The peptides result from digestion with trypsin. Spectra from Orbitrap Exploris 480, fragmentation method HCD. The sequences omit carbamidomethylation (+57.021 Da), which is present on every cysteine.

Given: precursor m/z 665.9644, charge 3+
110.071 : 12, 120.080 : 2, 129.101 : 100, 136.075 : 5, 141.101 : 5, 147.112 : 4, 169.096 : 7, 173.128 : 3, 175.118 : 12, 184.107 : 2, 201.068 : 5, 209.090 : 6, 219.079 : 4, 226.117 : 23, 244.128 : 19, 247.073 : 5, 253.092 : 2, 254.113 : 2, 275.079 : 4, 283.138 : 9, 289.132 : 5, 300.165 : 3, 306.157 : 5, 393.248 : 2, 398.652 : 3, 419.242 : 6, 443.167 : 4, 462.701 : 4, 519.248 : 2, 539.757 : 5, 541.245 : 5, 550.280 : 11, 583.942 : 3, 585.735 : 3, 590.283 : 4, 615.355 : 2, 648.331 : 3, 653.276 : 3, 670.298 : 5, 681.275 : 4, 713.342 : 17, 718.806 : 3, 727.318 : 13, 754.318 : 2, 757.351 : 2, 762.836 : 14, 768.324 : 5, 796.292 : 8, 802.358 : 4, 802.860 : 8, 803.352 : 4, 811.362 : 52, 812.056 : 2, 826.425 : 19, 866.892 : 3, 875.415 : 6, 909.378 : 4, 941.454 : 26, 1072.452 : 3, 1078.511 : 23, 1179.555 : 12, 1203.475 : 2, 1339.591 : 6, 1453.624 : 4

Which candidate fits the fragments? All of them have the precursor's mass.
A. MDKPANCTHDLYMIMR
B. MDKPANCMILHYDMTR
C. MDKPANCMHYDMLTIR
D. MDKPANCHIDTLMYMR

Candidate A. Compare the matched b and y ions: 20 for A, 11 for B, 11 for C and 13 for D.

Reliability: 99%
Annotation: 110.071 is immonium H | 136.075 is immonium Y | 141.101 is internal-PA-CO | 169.096 is internal-PA | 175.118 is y1+ | 219.079 is a2+ | 244.128 is internal-DK | 247.073 is b2+ | 253.092 is internal-HD | 275.079 is internal-NC | 283.138 is internal-PAN | 289.132 is y2-NH3+ | 306.157 is y2+ | 419.242 is y3+ | 443.167 is internal-PANC | 539.757 is y8++ | 541.245 is y13+++ | 550.280 is y4+ | 583.942 is y14+++ | 585.735 is b10++ | 590.283 is y9++ | 670.298 is y10++ | 681.275 is internal-PANCTH | 713.342 is y5+ | 718.806 is y11-NH3++ | 727.318 is y11++ | 754.318 is y12-NH3++ | 762.836 is y12++ | 802.358 is y13-H2O++ | 811.362 is y13++ | 826.425 is y6+ | 866.892 is y14-NH3++ | 875.415 is y14++ | 941.454 is y7+ | 1078.511 is y8+ | 1179.555 is y9+ | 1339.591 is y10+ | 1453.624 is y11+